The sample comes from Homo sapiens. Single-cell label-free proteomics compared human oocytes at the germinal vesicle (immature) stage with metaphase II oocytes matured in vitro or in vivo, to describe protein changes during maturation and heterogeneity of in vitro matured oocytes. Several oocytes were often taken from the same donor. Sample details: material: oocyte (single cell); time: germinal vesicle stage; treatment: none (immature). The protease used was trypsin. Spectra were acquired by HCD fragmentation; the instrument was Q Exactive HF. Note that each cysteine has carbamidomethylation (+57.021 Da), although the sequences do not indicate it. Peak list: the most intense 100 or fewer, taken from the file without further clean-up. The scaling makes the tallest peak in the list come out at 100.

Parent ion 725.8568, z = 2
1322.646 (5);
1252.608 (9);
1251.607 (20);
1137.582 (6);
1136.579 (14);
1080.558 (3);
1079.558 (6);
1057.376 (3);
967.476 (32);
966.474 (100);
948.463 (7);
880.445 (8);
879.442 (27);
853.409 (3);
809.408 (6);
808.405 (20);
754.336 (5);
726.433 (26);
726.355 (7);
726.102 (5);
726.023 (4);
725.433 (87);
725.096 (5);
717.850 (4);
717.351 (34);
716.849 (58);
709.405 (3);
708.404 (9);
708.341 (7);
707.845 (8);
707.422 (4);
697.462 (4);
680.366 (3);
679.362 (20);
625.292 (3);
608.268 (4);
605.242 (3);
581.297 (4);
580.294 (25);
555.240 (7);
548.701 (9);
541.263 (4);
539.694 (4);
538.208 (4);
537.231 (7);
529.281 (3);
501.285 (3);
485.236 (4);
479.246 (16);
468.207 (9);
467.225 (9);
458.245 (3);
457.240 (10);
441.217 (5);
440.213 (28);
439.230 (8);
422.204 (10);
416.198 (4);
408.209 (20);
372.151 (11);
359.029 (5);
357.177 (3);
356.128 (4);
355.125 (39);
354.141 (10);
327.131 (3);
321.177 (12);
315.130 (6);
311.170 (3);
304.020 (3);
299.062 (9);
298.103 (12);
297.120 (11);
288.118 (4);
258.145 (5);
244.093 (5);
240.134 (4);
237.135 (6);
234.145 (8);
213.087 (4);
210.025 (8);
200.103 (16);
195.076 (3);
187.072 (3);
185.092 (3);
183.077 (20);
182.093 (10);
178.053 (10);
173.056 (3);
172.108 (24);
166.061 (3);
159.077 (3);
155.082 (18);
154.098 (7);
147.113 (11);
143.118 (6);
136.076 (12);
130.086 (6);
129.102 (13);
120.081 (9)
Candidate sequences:
- QADGISAEVTASSSK (confidence 99%)
Formula: C58H99N17O26 | Matched intensity: 66% | Backbone bonds with an ion: 14 of 14 | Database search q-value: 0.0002 | Protein: Bone morphogenetic protein 15 (BMP15, O95972) | Location: 268-282 | Species: Homo sapiens | Observed mass: 1449.699 Da
Peak annotations: 966.474 is y10, 716.849 is prec-18^2+, 355.125 is b4-17, 717.351 is prec-18^2+ iso1, 967.476 is y10 iso1, 879.442 is y9, 580.294 is y6, 172.108 is a2, 408.209 is y4, 679.362 is y7, 808.405 is y8, 183.077 is b2-17, 1251.607 is y13, 200.103 is b2, 479.246 is y5, 1136.579 is y12, 129.102 is y1-18, 298.103 is b3-17, 321.177 is y3, 147.113 is y1, 297.120 is b3-18, 372.151 is b4, 354.141 is b4-18, 182.093 is b2-18, 457.240 is a5, 1252.608 is y13 iso1, 467.225 is b5-18, 468.207 is b5-17, 234.145 is y2, 880.445 is y9 iso1, 948.463 is y10-18, 555.240 is b6-17, 1137.582 is y12 iso1, 315.130 is b3, 130.086 is y1-17, 1079.558 is y11, 809.408 is y8 iso1, 754.336 is b8-18, 258.145 is internal GIS, 1322.646 is y14, 244.093 is internal ADG, 581.297 is y6 iso1, 485.236 is b5, 288.118 is internal SAE, 240.134 is internal GIS-18, 717.850 is prec-18^2+ iso2, 356.128 is b4-17 iso1, 853.409 is b9-18, 173.056 is internal DG, 680.366 is y7 iso1, 357.177 is internal ADGI, 187.072 is internal AD, 625.292 is b7-18, 1080.558 is y11 iso1, 458.245 is a5 iso1, 159.077 is internal SA